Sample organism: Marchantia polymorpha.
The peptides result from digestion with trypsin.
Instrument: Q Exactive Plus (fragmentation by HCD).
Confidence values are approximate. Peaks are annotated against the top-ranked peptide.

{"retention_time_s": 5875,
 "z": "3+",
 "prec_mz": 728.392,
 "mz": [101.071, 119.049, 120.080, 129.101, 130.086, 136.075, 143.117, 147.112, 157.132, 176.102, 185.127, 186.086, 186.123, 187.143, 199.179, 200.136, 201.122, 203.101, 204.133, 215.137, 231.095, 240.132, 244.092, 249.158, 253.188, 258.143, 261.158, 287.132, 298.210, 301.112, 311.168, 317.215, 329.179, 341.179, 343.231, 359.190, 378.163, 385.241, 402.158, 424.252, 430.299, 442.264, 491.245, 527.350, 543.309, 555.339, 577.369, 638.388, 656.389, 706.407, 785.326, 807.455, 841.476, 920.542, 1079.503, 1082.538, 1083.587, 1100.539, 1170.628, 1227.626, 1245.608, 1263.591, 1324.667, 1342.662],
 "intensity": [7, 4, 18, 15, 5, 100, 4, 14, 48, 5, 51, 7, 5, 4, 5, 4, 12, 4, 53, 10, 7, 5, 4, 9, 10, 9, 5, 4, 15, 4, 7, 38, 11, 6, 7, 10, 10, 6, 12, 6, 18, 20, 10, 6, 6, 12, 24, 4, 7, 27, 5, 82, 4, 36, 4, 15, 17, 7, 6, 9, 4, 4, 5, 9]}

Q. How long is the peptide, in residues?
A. Residue count: 21.

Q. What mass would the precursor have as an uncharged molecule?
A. Evaluating 3 × (m/z − 1.00728) gives 2182.154 Da.

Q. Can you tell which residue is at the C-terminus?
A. The residue is lysine (K).

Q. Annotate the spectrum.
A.
| m/z | ion |
|---|---|
| 147.11 | y1 |
| 204.13 | y2 |
| 317.22 | y3 |
| 430.30 | y4 |
| 577.37 | y5 |
| 706.41 | y6 |
| 807.46 | y7 |
| 920.54 | y8 |
| 1083.59 | y9 |
| 1170.63 | y10 |
| 1342.66 | y12 |
| 185.13 | b2 |
| 298.21 | b3 |
| 385.24 | b4 |
| 442.26 | b5 |
| 555.34 | b6 |
| 656.39 | b7 |
| 841.48 | b9 |
| 1100.54 | b12 |
| 129.10 | y1-H2O |
| 130.09 | y1-NH3 |
| 186.12 | y2-H2O |
| 1324.67 | y12-H2O |
| 424.25 | b5-H2O |
| 638.39 | b7-H2O |
| 1082.54 | b12-H2O |
| 1245.61 | b13-H2O |
| 157.13 | a2 |
| 527.35 | a6 |
| 186.09 | int. GQ |
| 187.14 | int. IT-CO |
| 201.12 | int. IS |
| 203.10 | int. TE-CO |
| 215.14 | int. IT |
| 231.10 | int. TE |
| 240.13 | int. ISG-H2O |
| 244.09 | int. QD |
| 258.14 | int. ISG |
| 261.16 | int. FL |
| 287.13 | int. TGQ |
| 301.11 | int. GQD |
| 329.18 | int. GITG |
| 359.19 | int. SGIT |
| 378.16 | int. TEF |
| 402.16 | int. TGQD |
| 491.25 | int. LTEF |
| 101.07 | imm. Q |
| 120.08 | imm. F |
| 136.08 | imm. Y |

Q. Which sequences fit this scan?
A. ALISGITGQDGSYLTEFLLGK [very high]